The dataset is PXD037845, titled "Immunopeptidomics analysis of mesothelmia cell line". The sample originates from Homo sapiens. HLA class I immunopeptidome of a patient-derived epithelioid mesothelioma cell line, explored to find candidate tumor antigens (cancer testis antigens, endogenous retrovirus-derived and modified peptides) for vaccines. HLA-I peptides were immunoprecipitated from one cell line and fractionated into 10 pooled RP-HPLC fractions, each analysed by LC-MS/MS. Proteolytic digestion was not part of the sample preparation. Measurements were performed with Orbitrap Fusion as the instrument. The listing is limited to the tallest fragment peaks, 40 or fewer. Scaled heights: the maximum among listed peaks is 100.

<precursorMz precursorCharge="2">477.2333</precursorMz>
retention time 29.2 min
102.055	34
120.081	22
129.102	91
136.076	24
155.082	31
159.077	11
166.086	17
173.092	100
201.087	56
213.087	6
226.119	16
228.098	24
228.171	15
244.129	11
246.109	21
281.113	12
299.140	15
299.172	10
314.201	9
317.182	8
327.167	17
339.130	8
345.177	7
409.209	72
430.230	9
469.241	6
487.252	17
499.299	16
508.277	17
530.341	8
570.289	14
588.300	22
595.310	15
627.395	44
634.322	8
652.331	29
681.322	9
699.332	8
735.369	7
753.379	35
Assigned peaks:
y1	166.086
y2	281.113
y3	409.209
y4	508.277
y5	595.310
y6	652.331
y7	753.379
b2	201.087
y6-H2O	634.322
y7-H2O	735.369
a2	173.092
internal TG	159.077
internal TGS-H2O	228.098
internal VK	228.171
internal KD	244.129
internal TGS	246.109
internal TGSV	345.177
internal SVKD	430.230
imm E	102.055
imm F	120.081
Peptide: AETGSVKDF (prob. 99%)
Calculated mass: 952.4502 Da
Bonds covered: 7 of 8
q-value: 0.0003
Protein: Ataxin-7-like protein 3B (ATXN7L3B, Q96GX2)
Protein positions: 51-59
Protein's organism: Homo sapiens